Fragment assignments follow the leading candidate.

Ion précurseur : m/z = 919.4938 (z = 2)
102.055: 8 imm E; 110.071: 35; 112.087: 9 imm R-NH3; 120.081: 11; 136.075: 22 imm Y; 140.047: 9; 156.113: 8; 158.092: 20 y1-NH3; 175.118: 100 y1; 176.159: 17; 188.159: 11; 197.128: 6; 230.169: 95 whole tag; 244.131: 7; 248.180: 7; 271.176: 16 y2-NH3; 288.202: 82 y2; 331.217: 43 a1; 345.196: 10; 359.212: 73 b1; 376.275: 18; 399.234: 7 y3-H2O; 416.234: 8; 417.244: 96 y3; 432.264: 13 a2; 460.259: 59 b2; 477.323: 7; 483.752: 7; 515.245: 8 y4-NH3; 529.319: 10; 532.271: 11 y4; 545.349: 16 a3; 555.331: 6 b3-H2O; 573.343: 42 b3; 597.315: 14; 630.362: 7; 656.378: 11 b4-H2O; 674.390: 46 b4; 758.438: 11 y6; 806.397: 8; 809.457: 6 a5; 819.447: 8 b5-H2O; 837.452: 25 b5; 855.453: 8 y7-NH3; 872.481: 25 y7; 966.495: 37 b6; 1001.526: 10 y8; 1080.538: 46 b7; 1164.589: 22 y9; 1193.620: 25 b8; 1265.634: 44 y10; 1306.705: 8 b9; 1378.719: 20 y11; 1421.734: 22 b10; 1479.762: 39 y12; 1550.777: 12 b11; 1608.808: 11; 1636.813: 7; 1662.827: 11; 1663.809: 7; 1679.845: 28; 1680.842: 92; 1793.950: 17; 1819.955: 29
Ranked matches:
#1 (+229.16)-ETITYENLIDELR	99%
PTMs: a TMT 6/10/11-plex tag on the N-terminus
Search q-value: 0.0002
Protein: Laminin subunit beta-1 (NEMVEDRAFT_v1g187372, A7S9X8)
Organism: Nematostella vectensis
Neutral mass: 1836.973 Da
Stretches of unproven order: none

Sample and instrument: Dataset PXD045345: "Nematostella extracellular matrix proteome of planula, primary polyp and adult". The biological material was derived from Nematostella vectensis. The study defines the extracellular matrix proteome (matrisome) of the sea anemone Nematostella vectensis and how it changes across life stages. Decellularized mesoglea from planula larvae (3 dpf), primary polyps (10 dpf) and adults was analysed in biological triplicates by TMT9plex quantitative proteomics with high pH fractionation. Sample conditions: material: decellularized mesoglea (extracellular matrix). For digestion, trypsin was used. The mass spectrometer was Q Exactive.